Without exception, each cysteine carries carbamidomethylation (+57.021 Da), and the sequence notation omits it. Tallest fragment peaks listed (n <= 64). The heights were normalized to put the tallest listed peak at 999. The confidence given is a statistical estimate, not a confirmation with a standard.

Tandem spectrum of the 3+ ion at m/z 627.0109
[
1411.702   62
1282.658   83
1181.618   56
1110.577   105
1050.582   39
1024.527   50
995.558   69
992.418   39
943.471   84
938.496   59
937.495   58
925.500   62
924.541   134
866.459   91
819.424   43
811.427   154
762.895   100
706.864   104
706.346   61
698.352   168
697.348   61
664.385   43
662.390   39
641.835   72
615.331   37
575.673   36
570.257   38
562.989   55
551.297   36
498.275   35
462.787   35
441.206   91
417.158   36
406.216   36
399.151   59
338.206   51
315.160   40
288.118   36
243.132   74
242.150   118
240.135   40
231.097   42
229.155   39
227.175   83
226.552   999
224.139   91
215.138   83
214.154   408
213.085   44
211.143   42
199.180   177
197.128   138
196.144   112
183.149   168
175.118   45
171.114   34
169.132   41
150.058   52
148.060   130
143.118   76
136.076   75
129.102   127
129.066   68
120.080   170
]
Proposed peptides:
1. QIIIETADALIKEHGVE (0.99)
Modifications: none | Monoisotopic mass: 1878.0098 Da | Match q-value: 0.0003 | Measured neutral mass: 1878.011 Da | Termini: one end was not made by the enzyme
Explained peaks: 214.154 = a2+, 698.352 = y6+, 811.427 = y7+, 148.060 = y1+, 242.150 = b2+, 1110.577 = y10+, 762.895 = y14++, 866.459 = b8-H2O+, 441.206 = y4+, 224.139 = b2-H2O+, 1282.658 = y12+, 641.835 = y12++, 995.558 = y9+, 1411.702 = y13+, 706.346 = y13++, 697.348 = y13-H2O++, 938.496 = b9-NH3+, 937.495 = b9-H2O+, 1181.618 = y11+, 338.206 = b3-NH3+, 1050.582 = b10-H2O+, 570.257 = y5+, 406.216 = y7++, 288.118 = internal-TAD, 417.158 = internal-ETAD, 498.275 = y9++

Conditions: Organism(s): Fervidobacterium changbaicum. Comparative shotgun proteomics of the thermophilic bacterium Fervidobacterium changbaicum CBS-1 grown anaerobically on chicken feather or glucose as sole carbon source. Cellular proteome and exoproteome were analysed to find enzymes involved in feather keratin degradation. Conditions of this sample: strain: CBS-1; genome: CP026721. enzyme=trypsin. The peptides were measured on Orbitrap Exploris 480.